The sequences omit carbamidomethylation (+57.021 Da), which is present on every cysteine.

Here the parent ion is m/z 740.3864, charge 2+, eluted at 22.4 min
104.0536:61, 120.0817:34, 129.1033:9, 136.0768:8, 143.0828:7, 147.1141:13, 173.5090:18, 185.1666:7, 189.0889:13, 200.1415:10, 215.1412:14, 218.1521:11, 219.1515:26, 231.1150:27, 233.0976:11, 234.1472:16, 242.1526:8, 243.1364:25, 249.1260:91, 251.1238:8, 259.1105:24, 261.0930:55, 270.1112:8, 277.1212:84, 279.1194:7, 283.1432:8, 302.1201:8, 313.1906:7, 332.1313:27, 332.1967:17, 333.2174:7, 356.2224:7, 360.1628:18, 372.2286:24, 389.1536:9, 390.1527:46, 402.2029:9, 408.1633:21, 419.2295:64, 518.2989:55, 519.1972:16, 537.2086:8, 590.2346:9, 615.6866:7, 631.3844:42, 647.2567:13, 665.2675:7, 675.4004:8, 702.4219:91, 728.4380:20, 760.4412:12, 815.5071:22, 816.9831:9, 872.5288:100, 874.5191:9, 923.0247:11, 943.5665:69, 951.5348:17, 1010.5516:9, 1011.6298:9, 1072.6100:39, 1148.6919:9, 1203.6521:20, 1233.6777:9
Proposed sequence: EFMEAGIAIVSNAK
How sure: 0.99
Modified residues: none; Chemical formula: C65H106N16O21S; Precursor mass error: +9.7 ppm; Matched intensity: 75%; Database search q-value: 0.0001; Protein: Aspartate-semialdehyde dehydrogenase (HOM2, P13663); Taxon: Saccharomyces cerevisiae; Observed mass: 1478.758 Da
Fragment matches: 147.1141 (y1), 218.1521 (y2), 332.1967 (y3), 419.2295 (y4), 518.2989 (y5), 631.3844 (y6), 702.4219 (y7), 815.5071 (y8), 872.5288 (y9), 943.5665 (y10), 1072.6100 (y11), 1203.6521 (y12), 277.1212 (b2), 408.1633 (b3), 537.2086 (b4), 665.2675 (b6), 129.1033 (y1-H2O), 200.1415 (y2-H2O), 402.2029 (y4-NH3), 259.1105 (b2-H2O), 390.1527 (b3-H2O), 519.1972 (b4-H2O), 590.2346 (b5-H2O), 647.2567 (b6-H2O), 249.1260 (a2), 233.0976 (internal ME-CO), 242.1526 (internal AGI), 251.1238 (internal FM-CO), 261.0930 (internal ME), 279.1194 (internal FM), 313.1906 (internal AGIA), 332.1313 (internal MEA), 389.1536 (internal MEAG), 104.0536 (immonium M), 120.0817 (immonium F)

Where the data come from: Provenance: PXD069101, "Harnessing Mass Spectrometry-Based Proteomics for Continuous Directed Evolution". The sample originates from Saccharomyces cerevisiae. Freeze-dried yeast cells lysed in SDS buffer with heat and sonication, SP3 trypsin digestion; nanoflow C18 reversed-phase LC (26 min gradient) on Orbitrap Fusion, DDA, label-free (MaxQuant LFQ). Sample details: method: nano C18 LC, Orbitrap Fusion DDA, label-free. Enzyme: trypsin. Acquired with HCD fragmentation.